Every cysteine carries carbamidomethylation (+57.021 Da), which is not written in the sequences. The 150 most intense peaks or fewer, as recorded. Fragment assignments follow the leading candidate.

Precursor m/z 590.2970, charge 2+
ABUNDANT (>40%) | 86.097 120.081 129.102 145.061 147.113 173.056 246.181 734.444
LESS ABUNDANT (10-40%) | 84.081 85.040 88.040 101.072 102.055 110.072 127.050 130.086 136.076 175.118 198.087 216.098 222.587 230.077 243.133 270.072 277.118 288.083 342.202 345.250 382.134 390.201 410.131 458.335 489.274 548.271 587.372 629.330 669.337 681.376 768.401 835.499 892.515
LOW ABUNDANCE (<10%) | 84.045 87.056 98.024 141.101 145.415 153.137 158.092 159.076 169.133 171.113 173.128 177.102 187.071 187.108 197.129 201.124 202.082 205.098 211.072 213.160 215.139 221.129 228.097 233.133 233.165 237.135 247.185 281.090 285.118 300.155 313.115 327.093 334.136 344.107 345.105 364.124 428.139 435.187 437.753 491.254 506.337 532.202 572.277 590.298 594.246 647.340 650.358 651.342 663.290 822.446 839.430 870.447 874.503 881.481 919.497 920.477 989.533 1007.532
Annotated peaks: 84.045 is imm E-H2O | 84.081 is imm K-NH3 | 86.097 is imm L/I | 88.040 is a1 | 102.055 is imm E | 120.081 is imm F | 129.102 is y1-H2O | 130.086 is y1-NH3 | 145.061 is a2 | 147.113 is y1 | 159.076 is int. GT | 173.056 is b2 | 213.160 is int. LV | 215.139 is int. EL-CO | 230.077 is int. GDG | 243.133 is int. EL | 246.181 is y2 | 247.185 is y2 M+1 | 270.072 is b3-H2O | 277.118 is int. FE | 288.083 is b3 | 327.093 is b4-H2O | 342.202 is int. ELV | 345.105 is b4 | 345.250 is y3 | 390.201 is int. FEL | 428.139 is b5-H2O | 435.187 is int. GTFE | 437.753 is y8-H2O++ | 458.335 is y4 | 489.274 is int. FELV | 491.254 is int. TFEL | 587.372 is y5 | 590.298 is prec++ | 734.444 is y6 | 835.499 is y7 | 874.503 is y8-H2O | 892.515 is y8 | 989.533 is y9-H2O | 1007.532 is y9
Top hit: DGDGTFELVVK
Confidence: confident, 99%
Alternative assignments: -
Modified residues: none
Monoisotopic mass: 1178.5819 Da
Error: -2.1 ppm
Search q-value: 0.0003
Observed mass: 1178.579 Da
Order not fixed by the main ion series: D1-G2

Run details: Sample origin: Verticillium dahliae JR2. The study tests whether the clock proteins Frq and Frh of the plant pathogenic fungus Verticillium dahliae form a complex, and whether this depends on arginine 806 of Frh. GFP pull-downs from strains expressing Frh-GFP or Frh(R806H)-GFP were compared with a wild-type control carrying free GFP, in three biological replicates. Recorded for this sample: strain: JR2; material: mycelium; medium: simulated xylem medium; time: 2 days; extract: GFP pull-down eluate. Digestion enzyme: trypsin. Acquisition instrument: Q Exactive HF. Fragment m/z values are singly charged equivalents where a charge could be assigned, and as recorded otherwise.